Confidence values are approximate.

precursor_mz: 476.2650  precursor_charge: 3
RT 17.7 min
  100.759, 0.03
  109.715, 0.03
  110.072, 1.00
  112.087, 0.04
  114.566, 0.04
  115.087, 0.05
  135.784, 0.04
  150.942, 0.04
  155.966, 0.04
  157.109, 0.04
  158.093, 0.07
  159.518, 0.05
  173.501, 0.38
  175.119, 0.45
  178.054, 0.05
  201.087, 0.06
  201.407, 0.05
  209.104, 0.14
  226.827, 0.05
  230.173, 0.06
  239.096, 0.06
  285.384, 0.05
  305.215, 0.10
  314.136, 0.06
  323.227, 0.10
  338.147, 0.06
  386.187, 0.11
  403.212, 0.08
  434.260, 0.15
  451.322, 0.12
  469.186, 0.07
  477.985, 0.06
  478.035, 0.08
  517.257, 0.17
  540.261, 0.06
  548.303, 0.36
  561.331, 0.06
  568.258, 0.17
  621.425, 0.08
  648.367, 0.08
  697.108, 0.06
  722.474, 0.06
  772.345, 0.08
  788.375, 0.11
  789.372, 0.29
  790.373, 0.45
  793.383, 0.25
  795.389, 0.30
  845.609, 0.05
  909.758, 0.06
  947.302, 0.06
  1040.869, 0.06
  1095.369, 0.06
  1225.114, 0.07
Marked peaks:
- 110.072: immonium H
- 209.104: b2
- 305.215: cleaved tag
- 338.147: b3
- 451.322: y1
- 469.186: b4
- 540.261: a5
- 568.258: b5
- 621.425: y3
- 722.474: y4
Likeliest peptide: HAEMVHTGLK(+304.21), probability 95%
Molecular formula: C56[13C]7H104N16[15N]2O17S
Theoretical neutral mass: 1425.7723 Da
Bonds covered: 7 of 9
Organism: Mus musculus
Observed mass: 1425.773 Da
Stretches of unproven order: H1-A2, G8-L9

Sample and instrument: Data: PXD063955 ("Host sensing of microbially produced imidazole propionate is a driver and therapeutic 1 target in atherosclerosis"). The analysed material came from Mus musculus. Protease used: trypsin. Note that the data were acquired on Orbitrap Fusion with HCD fragmentation.